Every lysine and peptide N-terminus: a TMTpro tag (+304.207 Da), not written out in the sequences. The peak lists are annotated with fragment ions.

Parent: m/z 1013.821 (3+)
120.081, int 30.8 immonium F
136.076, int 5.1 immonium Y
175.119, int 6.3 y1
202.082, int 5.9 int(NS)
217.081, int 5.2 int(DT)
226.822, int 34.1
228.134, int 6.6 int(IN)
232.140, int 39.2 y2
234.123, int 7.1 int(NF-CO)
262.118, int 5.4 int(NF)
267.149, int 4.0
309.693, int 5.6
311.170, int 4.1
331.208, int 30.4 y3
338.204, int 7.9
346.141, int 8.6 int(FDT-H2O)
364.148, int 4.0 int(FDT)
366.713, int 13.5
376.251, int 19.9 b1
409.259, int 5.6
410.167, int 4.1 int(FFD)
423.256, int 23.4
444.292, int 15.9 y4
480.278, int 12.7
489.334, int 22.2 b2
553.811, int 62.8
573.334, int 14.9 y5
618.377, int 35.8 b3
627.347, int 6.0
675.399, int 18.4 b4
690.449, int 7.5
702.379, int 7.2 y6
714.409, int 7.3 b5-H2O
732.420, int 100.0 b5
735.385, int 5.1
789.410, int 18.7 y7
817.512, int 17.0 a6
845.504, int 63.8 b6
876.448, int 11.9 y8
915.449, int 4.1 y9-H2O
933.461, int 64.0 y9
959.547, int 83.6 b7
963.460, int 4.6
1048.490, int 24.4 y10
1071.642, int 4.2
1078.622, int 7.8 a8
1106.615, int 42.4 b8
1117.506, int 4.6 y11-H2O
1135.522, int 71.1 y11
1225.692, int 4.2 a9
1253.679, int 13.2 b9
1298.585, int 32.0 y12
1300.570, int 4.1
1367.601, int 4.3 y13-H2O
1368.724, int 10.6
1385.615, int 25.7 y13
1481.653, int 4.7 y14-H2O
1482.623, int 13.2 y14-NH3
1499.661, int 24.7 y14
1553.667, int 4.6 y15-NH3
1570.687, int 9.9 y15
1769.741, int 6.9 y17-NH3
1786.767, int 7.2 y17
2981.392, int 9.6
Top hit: ALEGGINFFDTANSYSDGSSEEIVGR
Match probability: 99%
Competing matches: n/a
Molecular formula: C125[13C]7H200N32[15N]2O48 | Matched intensity: 81% | Backbone bonds with an ion: 24 of 25 | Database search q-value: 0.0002 | Neutral mass: 3038.441 Da | Order taken from the database: D10-T11

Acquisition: Protease used: trypsin. The spectra were recorded on Orbitrap Fusion Lumos.